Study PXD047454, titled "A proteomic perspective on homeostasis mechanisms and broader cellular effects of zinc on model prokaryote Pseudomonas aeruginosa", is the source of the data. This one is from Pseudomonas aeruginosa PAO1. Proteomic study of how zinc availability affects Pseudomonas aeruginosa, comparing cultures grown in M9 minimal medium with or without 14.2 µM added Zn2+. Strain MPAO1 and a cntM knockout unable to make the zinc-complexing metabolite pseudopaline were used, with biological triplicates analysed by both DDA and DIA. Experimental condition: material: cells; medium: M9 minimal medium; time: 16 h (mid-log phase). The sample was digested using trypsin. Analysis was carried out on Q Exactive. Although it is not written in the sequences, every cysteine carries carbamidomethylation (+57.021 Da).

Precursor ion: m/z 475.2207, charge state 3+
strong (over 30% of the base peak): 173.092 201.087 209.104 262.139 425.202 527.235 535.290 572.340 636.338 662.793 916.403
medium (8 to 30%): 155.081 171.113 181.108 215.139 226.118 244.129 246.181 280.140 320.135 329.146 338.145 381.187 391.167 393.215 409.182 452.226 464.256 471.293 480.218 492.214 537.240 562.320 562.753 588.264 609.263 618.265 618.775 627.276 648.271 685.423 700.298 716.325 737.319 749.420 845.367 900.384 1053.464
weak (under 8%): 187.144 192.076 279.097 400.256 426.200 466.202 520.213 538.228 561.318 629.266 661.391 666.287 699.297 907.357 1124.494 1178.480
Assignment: VAEAHAEQYYDK (high, 99%)
Mods: none; Formula: C63H90N16O22; Precursor error: -0.9 ppm; Share of listed intensity explained: 37%; Cleavages seen: 10 of 11; From protein: Uncharacterized protein PA3922 (PA3922, Q9HX91); Protein's organism: Pseudomonas aeruginosa; Precursor neutral mass: 1422.640 Da
Annotation: 171.113 b2; 244.129 y2-H2O; 262.139 y2; 280.140 int. AHA; 320.135 int. EAH-H2O; 329.146 int. AEQ; 338.145 int. EAH; 409.182 int. AEAH; 425.202 y3; 466.202 int. HAEQ; 527.235 y8^2+; 562.753 y9^2+; 588.264 y4; 618.265 y10-H2O^2+; 627.276 y10^2+; 662.793 y11^2+; 699.297 y5-NH3; 716.325 y5; 845.367 y6; 916.403 y7; 1053.464 y8; 1124.494 y9
Further peaks fit a co-eluting peptide: AEITAAM(ox)VK, 2+, precursor 475.25. Ions: 201.087 b2; 246.181 y2; 393.215 y3; 464.256 y4; 535.290 y5; 636.338 y6; 749.420 y7